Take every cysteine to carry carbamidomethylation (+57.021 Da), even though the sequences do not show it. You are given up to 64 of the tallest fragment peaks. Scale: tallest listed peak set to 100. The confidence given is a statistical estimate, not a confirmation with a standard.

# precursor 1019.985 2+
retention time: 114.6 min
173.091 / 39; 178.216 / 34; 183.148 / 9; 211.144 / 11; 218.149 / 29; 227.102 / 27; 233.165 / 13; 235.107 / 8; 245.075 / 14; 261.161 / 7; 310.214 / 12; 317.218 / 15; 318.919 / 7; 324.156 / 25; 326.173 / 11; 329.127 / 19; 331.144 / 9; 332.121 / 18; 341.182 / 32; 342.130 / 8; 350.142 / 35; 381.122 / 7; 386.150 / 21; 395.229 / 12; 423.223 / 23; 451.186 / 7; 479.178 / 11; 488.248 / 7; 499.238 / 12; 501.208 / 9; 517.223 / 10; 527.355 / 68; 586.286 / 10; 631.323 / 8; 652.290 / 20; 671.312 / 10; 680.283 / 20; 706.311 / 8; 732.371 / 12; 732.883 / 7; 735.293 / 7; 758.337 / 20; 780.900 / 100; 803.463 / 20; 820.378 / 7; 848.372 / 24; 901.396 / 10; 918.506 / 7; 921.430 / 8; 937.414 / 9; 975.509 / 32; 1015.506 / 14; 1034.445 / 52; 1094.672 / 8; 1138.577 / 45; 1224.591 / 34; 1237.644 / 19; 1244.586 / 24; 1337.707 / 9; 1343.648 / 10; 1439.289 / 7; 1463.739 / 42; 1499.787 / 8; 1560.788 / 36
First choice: FSDEPPEVYGDFEPLVAK
Reliability: very high, 99%
Modified residues: none
Formula: C95H135N19O31
Theoretical neutral mass: 2037.9571 Da
Protein match: Torsin-1A-interacting protein 1 (TOR1AIP1, Q5JTV8)
Location: 59-76
Species: Homo sapiens
Order taken from the database: F1-S2, D3-E4, P6-E7, G10-D11, F12-E13, P14-L15, A17-K18
Peak annotations:
173.091 / 39 [unassigned]; 178.216 / 34 [unassigned]; 183.148 / 9 [unassigned]; 211.144 / 11 [unassigned]; 218.149 / 29 [y2]; 227.102 / 27 [unassigned]; 233.165 / 13 [unassigned]; 235.107 / 8 [b2]; 245.075 / 14 [unassigned]; 261.161 / 7 [unassigned]; 310.214 / 12 [int(PLV)]; 317.218 / 15 [y3]; 318.919 / 7 [unassigned]; 324.156 / 25 [int(EPP)]; 326.173 / 11 [int(PEV)]; 329.127 / 19 [unassigned]; 331.144 / 9 [unassigned]; 332.121 / 18 [b3-H2O]; 341.182 / 32 [unassigned]; 342.130 / 8 [int(DEP)]; 350.142 / 35 [unassigned]; 381.122 / 7 [unassigned]; 386.150 / 21 [unassigned]; 395.229 / 12 [unassigned]; 423.223 / 23 [int(PPEV)]; 451.186 / 7 [unassigned]; 479.178 / 11 [b4]; 488.248 / 7 [unassigned]; 499.238 / 12 [unassigned]; 501.208 / 9 [unassigned]; 517.223 / 10 [unassigned]; 527.355 / 68 [y5]; 586.286 / 10 [int(PPEVY)]; 631.323 / 8 [unassigned]; 652.290 / 20 [unassigned]; 671.312 / 10 [unassigned]; 680.283 / 20 [unassigned]; 706.311 / 8 [unassigned]; 732.371 / 12 [y13++]; 732.883 / 7 [unassigned]; 735.293 / 7 [unassigned]; 758.337 / 20 [unassigned]; 780.900 / 100 [y14++]; 803.463 / 20 [y7]; 820.378 / 7 [unassigned]; 848.372 / 24 [unassigned]; 901.396 / 10 [b8]; 918.506 / 7 [unassigned]; 921.430 / 8 [unassigned]; 937.414 / 9 [unassigned]; 975.509 / 32 [y9]; 1015.506 / 14 [unassigned]; 1034.445 / 52 [unassigned]; 1094.672 / 8 [unassigned]; 1138.577 / 45 [y10]; 1224.591 / 34 [unassigned]; 1237.644 / 19 [y11]; 1244.586 / 24 [unassigned]; 1337.707 / 9 [unassigned]; 1343.648 / 10 [unassigned]; 1439.289 / 7 [unassigned]; 1463.739 / 42 [y13]; 1499.787 / 8 [unassigned]; 1560.788 / 36 [y14]

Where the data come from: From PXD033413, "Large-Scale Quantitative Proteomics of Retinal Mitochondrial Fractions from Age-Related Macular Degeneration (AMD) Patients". The material is from Homo sapiens. Sample details: material: retinal pigment epithelium, organelle-enriched fraction; clinical group: early AMD (Minnesota Grading System stage 2). Enzyme: trypsin. The instrument in this experiment was Orbitrap Fusion Lumos.